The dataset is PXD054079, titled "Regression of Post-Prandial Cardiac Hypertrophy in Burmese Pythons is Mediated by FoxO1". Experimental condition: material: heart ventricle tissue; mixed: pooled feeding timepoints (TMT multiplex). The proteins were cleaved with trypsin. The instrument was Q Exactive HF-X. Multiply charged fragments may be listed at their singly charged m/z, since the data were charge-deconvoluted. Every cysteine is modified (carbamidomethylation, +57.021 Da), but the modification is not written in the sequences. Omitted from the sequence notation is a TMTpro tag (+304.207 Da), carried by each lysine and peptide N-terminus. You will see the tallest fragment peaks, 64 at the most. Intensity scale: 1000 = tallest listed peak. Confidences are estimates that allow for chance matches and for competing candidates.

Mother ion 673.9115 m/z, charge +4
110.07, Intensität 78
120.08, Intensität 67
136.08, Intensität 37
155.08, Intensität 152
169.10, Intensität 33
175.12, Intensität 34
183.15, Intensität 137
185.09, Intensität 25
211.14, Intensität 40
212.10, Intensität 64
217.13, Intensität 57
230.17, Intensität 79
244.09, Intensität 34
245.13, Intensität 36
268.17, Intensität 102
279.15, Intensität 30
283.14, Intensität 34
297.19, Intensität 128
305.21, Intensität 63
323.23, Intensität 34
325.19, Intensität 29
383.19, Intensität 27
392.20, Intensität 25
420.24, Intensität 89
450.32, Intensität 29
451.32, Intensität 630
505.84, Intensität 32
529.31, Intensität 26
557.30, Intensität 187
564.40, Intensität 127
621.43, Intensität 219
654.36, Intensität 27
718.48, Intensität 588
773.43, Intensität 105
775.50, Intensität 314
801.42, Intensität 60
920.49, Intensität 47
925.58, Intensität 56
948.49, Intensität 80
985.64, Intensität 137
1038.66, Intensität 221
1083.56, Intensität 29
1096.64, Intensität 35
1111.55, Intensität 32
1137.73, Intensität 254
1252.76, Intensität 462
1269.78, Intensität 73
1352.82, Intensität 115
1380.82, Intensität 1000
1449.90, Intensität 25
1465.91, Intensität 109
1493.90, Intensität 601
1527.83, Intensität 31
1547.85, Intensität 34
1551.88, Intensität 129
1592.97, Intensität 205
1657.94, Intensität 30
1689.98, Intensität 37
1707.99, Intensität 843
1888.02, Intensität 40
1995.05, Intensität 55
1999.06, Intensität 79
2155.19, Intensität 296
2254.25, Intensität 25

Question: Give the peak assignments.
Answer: y1 451.32; y2 564.40; y3 621.43; y4 718.48; y5 775.50; y7 985.64; b3 925.58; b4 1038.66; b5 1137.73; b6 1252.76; b7 1380.82; b8 1493.90; b9 1592.97; b10 1707.99; b10-H2O 1689.98; a7 1352.82; a8 1465.91; internal-GP 155.08; internal-PL-CO 183.15; internal-PL 211.14; internal-GPG 212.10; internal-DQ 244.09; internal-PLG 268.17; internal-LGPG 325.19; internal-DPLG 383.19; tag ion 305.21

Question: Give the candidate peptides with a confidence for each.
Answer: KMGLVDQLVDPLGPGIK
Assignment confidence: 0.99

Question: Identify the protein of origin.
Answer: Trifunctional enzyme subunit alpha, mitochondrial (HADHA, A0A9F2NGY9), residues 220 to 236.

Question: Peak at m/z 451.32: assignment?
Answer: mz=451.32; ion=y1; description=the last residue (K), charge 1+

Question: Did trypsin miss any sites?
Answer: Cleavage was missed after K1, for a total of 1.

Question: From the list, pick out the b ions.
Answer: b3, b4, b5, b6, b7, b8, b9 and b10.